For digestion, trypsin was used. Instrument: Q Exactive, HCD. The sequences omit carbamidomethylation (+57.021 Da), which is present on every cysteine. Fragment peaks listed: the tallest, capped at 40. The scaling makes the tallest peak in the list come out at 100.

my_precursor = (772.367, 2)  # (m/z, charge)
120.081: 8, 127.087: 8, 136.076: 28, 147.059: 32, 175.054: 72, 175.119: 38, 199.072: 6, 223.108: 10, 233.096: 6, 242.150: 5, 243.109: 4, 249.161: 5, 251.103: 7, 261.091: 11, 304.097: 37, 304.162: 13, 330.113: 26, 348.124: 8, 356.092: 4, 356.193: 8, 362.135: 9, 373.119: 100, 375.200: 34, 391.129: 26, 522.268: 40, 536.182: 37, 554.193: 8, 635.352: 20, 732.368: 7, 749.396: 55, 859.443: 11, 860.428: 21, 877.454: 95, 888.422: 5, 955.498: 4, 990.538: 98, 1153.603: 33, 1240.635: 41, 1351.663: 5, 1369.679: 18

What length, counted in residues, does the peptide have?
It contains 12 residues.

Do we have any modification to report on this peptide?
Reportable modification: yes; carbamylation on the N-terminus.

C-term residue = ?
Arginine, written R.

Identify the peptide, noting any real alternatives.
(+43.01)-MESYIQNLFAER, 0.90

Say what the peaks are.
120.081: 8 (imm F), 127.087: 8 (n/a), 136.076: 28 (imm Y), 147.059: 32 (a1), 175.054: 72 (b1), 175.119: 38 (y1), 199.072: 6 (n/a), 223.108: 10 (int(SY-CO)), 233.096: 6 (n/a), 242.150: 5 (int(IQ)), 243.109: 4 (int(QN)), 249.161: 5 (n/a), 251.103: 7 (int(SY)), 261.091: 11 (n/a), 304.097: 37 (b2), 304.162: 13 (y2), 330.113: 26 (n/a), 348.124: 8 (n/a), 356.092: 4 (n/a), 356.193: 8 (int(IQN)), 362.135: 9 (n/a), 373.119: 100 (b3-H2O), 375.200: 34 (y3), 391.129: 26 (b3), 522.268: 40 (y4), 536.182: 37 (b4-H2O), 554.193: 8 (b4), 635.352: 20 (y5), 732.368: 7 (y6-NH3), 749.396: 55 (y6), 859.443: 11 (y7-H2O), 860.428: 21 (y7-NH3), 877.454: 95 (y7), 888.422: 5 (n/a), 955.498: 4 (n/a), 990.538: 98 (y8), 1153.603: 33 (y9), 1240.635: 41 (y10), 1351.663: 5 (y11-H2O), 1369.679: 18 (y11)

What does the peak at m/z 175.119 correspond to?
The ion at m/z 175.119 is y1, corresponding to the last residue (R), charge 1+.

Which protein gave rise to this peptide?
LL-diaminopimelate aminotransferase (dapL, Q6LX26), residues 1 to 12.